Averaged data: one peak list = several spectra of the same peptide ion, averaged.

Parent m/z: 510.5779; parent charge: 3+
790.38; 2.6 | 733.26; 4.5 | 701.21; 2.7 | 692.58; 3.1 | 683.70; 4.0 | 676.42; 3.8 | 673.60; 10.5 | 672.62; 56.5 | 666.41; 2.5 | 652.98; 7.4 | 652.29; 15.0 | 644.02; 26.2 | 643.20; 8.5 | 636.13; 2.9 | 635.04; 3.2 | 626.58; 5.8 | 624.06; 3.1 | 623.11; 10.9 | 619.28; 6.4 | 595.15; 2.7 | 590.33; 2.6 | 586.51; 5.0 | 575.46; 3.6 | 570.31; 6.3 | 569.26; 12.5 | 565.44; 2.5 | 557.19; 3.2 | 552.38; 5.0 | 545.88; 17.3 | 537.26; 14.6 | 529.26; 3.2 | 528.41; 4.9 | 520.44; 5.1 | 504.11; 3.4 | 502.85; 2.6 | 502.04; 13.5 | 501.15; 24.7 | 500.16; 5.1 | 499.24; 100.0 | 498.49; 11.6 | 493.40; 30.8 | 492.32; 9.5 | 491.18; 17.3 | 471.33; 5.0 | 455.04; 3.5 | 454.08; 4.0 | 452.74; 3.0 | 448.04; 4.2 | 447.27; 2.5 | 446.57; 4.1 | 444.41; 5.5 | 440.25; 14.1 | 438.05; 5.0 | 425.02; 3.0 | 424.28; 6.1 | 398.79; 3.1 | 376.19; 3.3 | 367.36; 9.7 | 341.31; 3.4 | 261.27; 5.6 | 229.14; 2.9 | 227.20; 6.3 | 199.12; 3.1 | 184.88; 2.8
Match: LINVEGGNNQDDNK
ID confidence: 0.99
Modified residues: none | Chemical formula: C61H100N20O26 | Theoretical neutral mass: 1528.7118 Da | Source protein: Probable inorganic pyrophosphatase (MAL3P6.3, O77392) | Species: Plasmodium falciparum | Order taken from the database: G6-N8, N13-K14
Fragment annotation:
261.27,y2
376.19,y3
491.18,y4
619.28,y5
733.26,y6
367.36,y6^2
545.88,y10^2
652.29,y12^2
227.20,b2
341.31,b3
440.25,b4
569.26,b5
570.31,b5 isotope

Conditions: The sample originates from Plasmodium falciparum. Acquired with CID fragmentation. Fragment masses are of low resolution, good to about 0.5 m/z.